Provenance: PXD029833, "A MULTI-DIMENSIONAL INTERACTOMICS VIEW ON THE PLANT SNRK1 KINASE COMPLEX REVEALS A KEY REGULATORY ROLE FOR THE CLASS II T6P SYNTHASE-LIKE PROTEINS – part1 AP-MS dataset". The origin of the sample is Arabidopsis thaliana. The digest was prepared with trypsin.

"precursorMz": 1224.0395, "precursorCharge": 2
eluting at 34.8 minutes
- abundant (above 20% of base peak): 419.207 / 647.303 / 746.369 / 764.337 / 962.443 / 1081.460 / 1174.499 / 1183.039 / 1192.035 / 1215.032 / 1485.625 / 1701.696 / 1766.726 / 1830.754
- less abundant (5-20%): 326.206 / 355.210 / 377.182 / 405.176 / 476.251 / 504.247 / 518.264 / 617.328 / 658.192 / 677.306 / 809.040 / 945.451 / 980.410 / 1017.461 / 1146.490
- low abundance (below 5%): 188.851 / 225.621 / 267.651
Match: VPSGYLESEFQETTDSGSNPM(ox)R - probable
Elemental formula: C102H155N27O41S
Theoretical neutral mass: 2446.0594 Da
Backbone bonds with an ion: 10 of 21
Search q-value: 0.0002
Measured neutral mass: 2446.064 Da
Assigned peaks: 419.207: y3, 677.306: y6, 764.337: y7, 980.410: y9, 1081.460: y10, 1485.625: y13, 1701.696: y15, 1830.754: y16, 1174.499: y21^2, 504.247: b5, 617.328: b6, 746.369: b7, 962.443: b9, 355.210: y3-64, 1017.461: y10-64, 476.251: a5, 1192.035: prec-64^2, 1215.032: prec-18^2, 405.176: internal EFQ, 518.264: internal PSGYL, 647.303: internal PSGYLE